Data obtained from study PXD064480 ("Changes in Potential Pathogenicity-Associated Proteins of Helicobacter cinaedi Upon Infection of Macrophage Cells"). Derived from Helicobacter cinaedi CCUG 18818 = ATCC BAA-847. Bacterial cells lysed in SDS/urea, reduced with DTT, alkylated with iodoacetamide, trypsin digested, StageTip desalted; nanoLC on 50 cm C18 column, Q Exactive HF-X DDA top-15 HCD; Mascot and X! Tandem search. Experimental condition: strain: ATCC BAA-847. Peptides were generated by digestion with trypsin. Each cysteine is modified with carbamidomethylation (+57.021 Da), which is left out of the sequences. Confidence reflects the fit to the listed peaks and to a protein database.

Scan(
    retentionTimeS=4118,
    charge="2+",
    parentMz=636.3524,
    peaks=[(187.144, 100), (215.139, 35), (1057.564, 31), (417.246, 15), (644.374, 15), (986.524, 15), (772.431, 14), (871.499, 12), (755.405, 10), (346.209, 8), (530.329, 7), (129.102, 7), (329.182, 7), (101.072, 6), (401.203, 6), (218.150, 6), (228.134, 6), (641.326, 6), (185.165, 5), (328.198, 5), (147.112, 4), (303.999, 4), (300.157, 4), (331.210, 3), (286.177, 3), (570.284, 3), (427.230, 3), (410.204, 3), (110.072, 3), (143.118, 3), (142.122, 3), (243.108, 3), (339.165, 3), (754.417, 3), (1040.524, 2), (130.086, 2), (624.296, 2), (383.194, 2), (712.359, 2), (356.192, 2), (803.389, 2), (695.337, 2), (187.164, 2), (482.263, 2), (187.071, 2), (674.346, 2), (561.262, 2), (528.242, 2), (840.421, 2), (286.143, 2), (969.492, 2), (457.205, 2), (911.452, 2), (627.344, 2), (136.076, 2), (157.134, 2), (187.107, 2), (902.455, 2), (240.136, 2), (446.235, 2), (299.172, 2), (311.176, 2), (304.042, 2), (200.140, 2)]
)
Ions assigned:
| m/z | ion |
|---|---|
| 101.072 | immonium Q |
| 129.102 | y1-H2O |
| 130.086 | y1-NH3 |
| 147.112 | y1 |
| 187.071 | AD internal |
| 187.144 | a2 |
| 200.140 | y2-H2O |
| 215.139 | b2 |
| 218.150 | y2 |
| 228.134 | VQ internal |
| 243.108 | QN internal |
| 286.177 | b3 |
| 299.172 | NLA internal |
| 300.157 | LAD internal |
| 328.198 | y3-H2O |
| 329.182 | y3-NH3 |
| 346.209 | y3 |
| 356.192 | QNL internal |
| 383.194 | b4-H2O |
| 401.203 | b4 |
| 417.246 | y4 |
| 427.230 | QNLA internal |
| 457.205 | DVQN internal |
| 482.263 | b5-H2O |
| 530.329 | y5 |
| 627.344 | precursor-H2O^2+ |
| 644.374 | y6 |
| 755.405 | y7-NH3 |
| 772.431 | y7 |
| 871.499 | y8 |
| 969.492 | y9-NH3 |
| 986.524 | y9 |
| 1057.564 | y10 |
Suggested sequence: TLADVQNLAQAK (99%)
Modifications: none; Formula: C54H94N16O19; Share of listed intensity explained: 82%; Backbone bonds with an ion: 10 of 11; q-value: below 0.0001; Order taken from the database: T1-L2